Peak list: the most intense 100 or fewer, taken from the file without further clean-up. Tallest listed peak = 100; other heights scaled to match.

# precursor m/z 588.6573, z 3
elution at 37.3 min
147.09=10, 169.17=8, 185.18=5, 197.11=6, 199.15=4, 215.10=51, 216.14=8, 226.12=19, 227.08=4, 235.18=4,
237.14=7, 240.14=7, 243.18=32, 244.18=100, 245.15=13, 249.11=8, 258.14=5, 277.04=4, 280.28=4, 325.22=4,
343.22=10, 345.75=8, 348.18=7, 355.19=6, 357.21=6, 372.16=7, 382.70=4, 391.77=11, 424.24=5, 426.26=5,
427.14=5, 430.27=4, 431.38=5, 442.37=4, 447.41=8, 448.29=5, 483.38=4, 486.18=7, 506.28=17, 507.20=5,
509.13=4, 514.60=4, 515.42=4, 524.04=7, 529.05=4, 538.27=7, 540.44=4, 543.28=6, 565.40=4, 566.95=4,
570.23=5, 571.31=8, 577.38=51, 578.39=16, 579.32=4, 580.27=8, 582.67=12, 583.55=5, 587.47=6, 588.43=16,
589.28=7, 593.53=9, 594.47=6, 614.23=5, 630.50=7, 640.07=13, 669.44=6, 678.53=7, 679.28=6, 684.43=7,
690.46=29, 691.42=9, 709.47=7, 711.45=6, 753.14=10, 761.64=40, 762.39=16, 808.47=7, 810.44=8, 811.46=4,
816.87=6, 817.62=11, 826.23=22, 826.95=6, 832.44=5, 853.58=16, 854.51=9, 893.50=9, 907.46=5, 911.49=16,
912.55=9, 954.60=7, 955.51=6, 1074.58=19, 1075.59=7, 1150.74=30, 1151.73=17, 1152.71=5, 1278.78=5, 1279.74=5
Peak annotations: 147.09 = y1; 215.10 = a2; 226.12 = y2-18 or b2-17; 243.18 = b2; 244.18 = y2; 325.22 = y3-18; 343.22 = y3; 345.75 = y6^2; 357.21 = b3; 447.41 = b8-18^2; 486.18 = b4; 506.28 = y4; 507.20 = y4+i; 577.38 = y5; 578.39 = y5+i; 582.67 = precursor-18^3; 640.07 = y11^2; 690.46 = y6; 691.42 = y6+i; 761.64 = y13^2; 810.44 = b7; 811.46 = b7+i; 826.23 = y14^2; 853.58 = y7; 854.51 = y7+i; 893.50 = b8-18; 911.49 = b8; 912.55 = b8+i; 954.60 = y8; 1074.58 = b9; 1075.59 = b9+i; 1150.74 = y10; 1151.73 = y10+i; 1278.78 = y11; 1279.74 = y11+i
Sequences that fit:
* LENEKPVTYLAYVPK, 99%
Error: -0.3 ppm
Explained intensity: 61%
Cleavages seen: 13 of 14
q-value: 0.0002
Organism: Ruminiclostridium cellulolyticum
Observed mass: 1762.950 Da

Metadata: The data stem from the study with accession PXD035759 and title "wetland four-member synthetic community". Recorded for this sample: organism: Ruminiclostridium cellulolyticum + Desulfovibrio vulgaris + Methanospirillum hungatei + Methanosaeta concilii; strain: H10 + Hildenborough + JF-1 + GP6; material: cells (quad-culture cell pellet); medium: modified VM medium with 10 g/L cellulose. Digested with trypsin. Precursors were fragmented using HCD; instrument: LTQ Orbitrap Elite. Fragment masses are of low resolution, good to about 0.5 m/z.